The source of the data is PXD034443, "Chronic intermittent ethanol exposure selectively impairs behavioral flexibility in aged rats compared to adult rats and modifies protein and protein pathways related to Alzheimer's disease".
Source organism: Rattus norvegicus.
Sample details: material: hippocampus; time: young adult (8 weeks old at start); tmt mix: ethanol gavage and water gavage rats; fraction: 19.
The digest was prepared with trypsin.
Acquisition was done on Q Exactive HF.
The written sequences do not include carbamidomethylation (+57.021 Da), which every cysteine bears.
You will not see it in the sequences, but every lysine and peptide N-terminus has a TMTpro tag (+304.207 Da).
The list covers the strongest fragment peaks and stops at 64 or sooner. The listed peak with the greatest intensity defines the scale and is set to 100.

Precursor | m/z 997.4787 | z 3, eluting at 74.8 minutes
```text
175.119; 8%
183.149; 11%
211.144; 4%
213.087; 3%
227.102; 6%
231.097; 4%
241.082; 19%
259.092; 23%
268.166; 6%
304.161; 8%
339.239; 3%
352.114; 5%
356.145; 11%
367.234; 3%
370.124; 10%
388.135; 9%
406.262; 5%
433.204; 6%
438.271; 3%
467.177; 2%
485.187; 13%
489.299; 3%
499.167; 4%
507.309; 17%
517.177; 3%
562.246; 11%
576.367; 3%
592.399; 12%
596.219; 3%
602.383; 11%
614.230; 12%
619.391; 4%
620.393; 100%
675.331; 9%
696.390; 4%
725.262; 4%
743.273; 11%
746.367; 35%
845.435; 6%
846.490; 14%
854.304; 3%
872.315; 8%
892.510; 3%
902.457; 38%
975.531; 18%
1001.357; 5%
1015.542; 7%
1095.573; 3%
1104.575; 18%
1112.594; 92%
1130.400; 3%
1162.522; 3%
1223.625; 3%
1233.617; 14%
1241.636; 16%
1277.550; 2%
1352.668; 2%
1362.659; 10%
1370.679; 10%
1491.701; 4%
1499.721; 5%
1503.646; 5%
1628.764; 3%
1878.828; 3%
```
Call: TTIPEEEEEEEEEPIGVAIEEER
Probability correct: 0.99
Other possibilities: n/a
Modified residues: only the fixed ones
Precursor mass error: +1.4 ppm
Matched intensity: 90%
Backbone bonds with an ion: 21 of 22
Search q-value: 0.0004
Organism: Rattus norvegicus
Measured neutral mass: 2989.414 Da
Peak assignments: [(620.393, "b3+"), (1112.594, "y10+"), (902.457, "y8+"), (746.367, "y6+"), (259.092, "internal EE"), (241.082, "internal EE-H2O"), (1104.575, "b7+"), (975.531, "b6+"), (507.309, "b2+"), (1241.636, "y11+"), (1233.617, "b8+"), (846.490, "b5+"), (485.187, "internal PEEE"), (614.230, "internal PEEEE"), (592.399, "a3+"), (602.383, "b3-H2O+"), (183.149, "internal IP-CO"), (562.246, "y4+"), (356.145, "internal PEE"), (743.273, "internal PEEEEE"), (370.124, "internal EEE-H2O"), (1370.679, "y12+"), (1362.659, "b9+"), (675.331, "y5+"), (388.135, "internal EEE"), (175.119, "y1+"), (304.161, "y2+"), (1015.542, "y9+"), (268.166, "internal PIG"), (433.204, "y3+"), (227.102, "internal PE"), (845.435, "y7+"), (1499.721, "y13+"), (406.262, "b1+"), (1491.701, "b10+"), (231.097, "internal EE-CO"), (211.144, "internal IP"), (517.177, "internal EEEE"), (1223.625, "y11-H2O+"), (489.299, "b2-H2O+"), (438.271, "internal PIGVA"), (367.234, "internal PIGV"), (1878.828, "b13+"), (1628.764, "y14+"), (1095.573, "y10-NH3+"), (1352.668, "y12-H2O+")]